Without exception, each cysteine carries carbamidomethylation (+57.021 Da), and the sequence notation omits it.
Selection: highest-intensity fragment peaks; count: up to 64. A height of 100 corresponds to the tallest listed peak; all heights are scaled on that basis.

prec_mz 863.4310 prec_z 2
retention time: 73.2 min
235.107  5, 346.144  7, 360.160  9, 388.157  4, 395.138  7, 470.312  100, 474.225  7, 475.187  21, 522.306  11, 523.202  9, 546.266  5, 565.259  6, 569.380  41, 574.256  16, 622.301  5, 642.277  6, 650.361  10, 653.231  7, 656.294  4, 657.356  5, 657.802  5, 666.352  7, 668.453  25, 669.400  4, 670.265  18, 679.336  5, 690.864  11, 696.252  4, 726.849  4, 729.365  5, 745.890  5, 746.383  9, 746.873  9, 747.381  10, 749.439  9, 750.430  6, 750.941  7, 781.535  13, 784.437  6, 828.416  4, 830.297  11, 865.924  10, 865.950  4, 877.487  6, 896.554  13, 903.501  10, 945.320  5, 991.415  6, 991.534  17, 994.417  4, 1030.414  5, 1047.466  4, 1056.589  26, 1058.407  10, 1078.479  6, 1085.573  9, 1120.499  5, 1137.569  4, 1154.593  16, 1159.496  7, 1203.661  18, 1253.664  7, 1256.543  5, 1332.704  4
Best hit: AYCEFCNLVVPVVR
Chance of being right: 0.90
Modifications: only the fixed ones; Matched intensity: 37%; Order not fixed by the main ion series: A1-Y2, E4-N7, P11-R14
Peak assignments: y4 at 470.31 | y5 at 569.38 | y6 at 668.45 | y7 at 781.54 | b8 at 1058.41 | y12^2 at 746.38 | b3 at 395.14 | b5-H2O at 653.23 | y11^2 at 666.35 | y11-H2O^2 at 657.36 | a8 at 1030.41 | b2 at 235.11 | b7 at 945.32 | b10 at 1256.54

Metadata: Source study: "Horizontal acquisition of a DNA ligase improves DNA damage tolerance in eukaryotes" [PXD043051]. Source organism: Adineta vaga. The sample: material: whole animal soluble protein extract. Cleaved with trypsin. Data acquired on timsTOF Pro.